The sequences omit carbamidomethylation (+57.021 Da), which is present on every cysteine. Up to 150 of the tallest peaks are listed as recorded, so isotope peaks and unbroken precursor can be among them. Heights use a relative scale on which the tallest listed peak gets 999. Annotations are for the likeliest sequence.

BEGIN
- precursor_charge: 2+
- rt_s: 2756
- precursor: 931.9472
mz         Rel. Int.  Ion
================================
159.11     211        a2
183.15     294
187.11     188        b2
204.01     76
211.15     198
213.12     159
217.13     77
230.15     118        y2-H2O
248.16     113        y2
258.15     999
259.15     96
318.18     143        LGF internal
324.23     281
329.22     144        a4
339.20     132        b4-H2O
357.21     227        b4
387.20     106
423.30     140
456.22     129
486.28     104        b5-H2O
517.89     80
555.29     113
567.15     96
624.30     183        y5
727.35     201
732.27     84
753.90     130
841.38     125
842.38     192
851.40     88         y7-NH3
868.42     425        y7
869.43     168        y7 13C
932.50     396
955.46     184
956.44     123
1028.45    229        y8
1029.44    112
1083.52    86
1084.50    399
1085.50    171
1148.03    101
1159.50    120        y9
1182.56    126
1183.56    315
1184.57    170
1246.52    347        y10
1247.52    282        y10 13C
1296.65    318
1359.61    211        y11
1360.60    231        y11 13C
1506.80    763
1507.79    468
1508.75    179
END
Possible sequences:
1. SVLGFLSMCPFNFDTK: confident, 99%
Monoisotopic mass: 1861.8743 Da
Backbone bonds with an ion: 9 of 15

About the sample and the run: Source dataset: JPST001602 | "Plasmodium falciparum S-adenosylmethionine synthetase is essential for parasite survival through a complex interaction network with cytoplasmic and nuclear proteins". Conditions of this sample: organism: Plasmodium falciparum; strain: NF54; extract: streptavidin pull-down of biotinylated proteins; method: nanoLC-MS/MS Orbitrap Exploris 480 DDA positive mode. The enzyme used for digestion was trypsin. Fragmented using HCD.